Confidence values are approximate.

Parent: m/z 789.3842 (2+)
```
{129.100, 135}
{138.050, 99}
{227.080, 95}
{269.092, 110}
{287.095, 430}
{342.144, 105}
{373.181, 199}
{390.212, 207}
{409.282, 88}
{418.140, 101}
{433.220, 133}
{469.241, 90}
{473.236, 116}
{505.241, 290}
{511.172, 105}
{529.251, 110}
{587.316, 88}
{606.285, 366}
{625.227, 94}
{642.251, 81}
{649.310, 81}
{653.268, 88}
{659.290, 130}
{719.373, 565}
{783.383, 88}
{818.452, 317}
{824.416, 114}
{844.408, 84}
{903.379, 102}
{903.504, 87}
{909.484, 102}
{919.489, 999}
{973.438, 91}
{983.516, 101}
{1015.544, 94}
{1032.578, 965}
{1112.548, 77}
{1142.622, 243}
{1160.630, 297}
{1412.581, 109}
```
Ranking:
* DGNMQLTVLTDRSQ: firm
Formula: C63H108N20O25S; Monoisotopic mass: 1576.7515 Da; Precursor error: +1.5 ppm; Matched intensity: 69%; Protein match: Lysosomal alpha-mannosidase (MAN2B1, O00754); Residues: 786-799; Observed mass: 1576.754 Da; Residues the ladder does not order: D1-N3, R12-Q14
Peak assignments: 269.092 = b3-H2O, 287.095 = b3, 373.181 = y3-NH3, 390.212 = y3, 418.140 = b4, 505.241 = y4, 606.285 = y5, 642.251 = b6-NH3, 659.290 = b6, 719.373 = y6, 818.452 = y7, 919.489 = y8, 1015.544 = y9-NH3, 1032.578 = y9, 1142.622 = y10-H2O, 1160.630 = y10

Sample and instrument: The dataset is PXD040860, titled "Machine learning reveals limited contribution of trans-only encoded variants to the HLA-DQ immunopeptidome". The sample was obtained from Homo sapiens. The sample: run type: fraction series; strain: IHW09060; material: HLA-homozygous B lymphoblastoid cells; medium: RPMI with 15% fetal bovine serum and sodium pyruvate; extract: HLA-DQ-bound peptides (SPVL3 antibody affinity eluate); fraction: RP-HPLC fraction 20. Take into account that no protease digestion was applied to these peptides. Analysis was carried out on TripleTOF 5600.